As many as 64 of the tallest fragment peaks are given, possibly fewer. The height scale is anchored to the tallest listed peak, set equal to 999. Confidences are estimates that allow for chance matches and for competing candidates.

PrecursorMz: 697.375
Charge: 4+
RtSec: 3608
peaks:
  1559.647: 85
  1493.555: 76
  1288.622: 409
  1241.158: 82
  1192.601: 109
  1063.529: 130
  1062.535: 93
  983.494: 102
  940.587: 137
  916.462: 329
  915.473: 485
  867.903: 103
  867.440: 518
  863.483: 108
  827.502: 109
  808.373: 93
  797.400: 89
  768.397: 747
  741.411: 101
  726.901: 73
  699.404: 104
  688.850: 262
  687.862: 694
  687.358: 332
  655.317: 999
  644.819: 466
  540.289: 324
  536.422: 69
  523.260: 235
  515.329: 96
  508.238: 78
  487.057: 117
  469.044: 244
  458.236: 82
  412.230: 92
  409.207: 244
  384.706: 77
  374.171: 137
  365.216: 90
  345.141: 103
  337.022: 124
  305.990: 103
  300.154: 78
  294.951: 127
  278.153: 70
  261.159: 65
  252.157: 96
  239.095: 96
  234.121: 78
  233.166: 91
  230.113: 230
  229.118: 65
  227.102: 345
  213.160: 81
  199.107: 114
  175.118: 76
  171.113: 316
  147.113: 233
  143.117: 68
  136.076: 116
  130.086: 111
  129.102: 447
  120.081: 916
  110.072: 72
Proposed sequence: LGSTQIVKILTQDTPEFFIDQGHAK
Posterior probability: 99%
Also possible: n/a
Mods: none
Formula: C126H200N32O39
Monoisotopic mass: 2785.4650 Da
Bond coverage: 12 of 24
Protein match: BPI fold-containing family B member 1 (BPIFB1, Q8TDL5)
Position in protein: 332-356
Species: Homo sapiens
Neutral mass: 2785.471 Da
Residues the ladder does not order: L1-G2, S3-V7, L10-T14, P15-E16, G22-A24
Assigned peaks:
- imm(H), 110.07
- imm(F), 120.08
- y1-H2O, 129.10
- y1-NH3, 130.09
- a2, 143.12
- y1, 147.11
- b2, 171.11
- int. TP, 199.11
- int. IV, 213.16
- int. PE, 227.10
- int. ID, 229.12
- int. TQ, 230.11
- int. FI-CO, 233.17
- int. FI, 261.16
- int. TQD, 345.14
- int. PEF, 374.17
- y7++, 384.71
- y4, 412.23
- y8++, 458.24
- y5-NH3, 523.26
- y5, 540.29
- y11++, 644.82
- y6, 655.32
- b7, 699.40
- b14-NH3++, 741.41
- y7, 768.40
- y14-NH3++, 808.37
- b8, 827.50
- y8, 915.47
- b9, 940.59
- y9, 1062.54
- y11, 1288.62

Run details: Material from Homo sapiens was analysed. Proteins were subjected to digestion with trypsin. For these spectra the fragmentation method was HCD.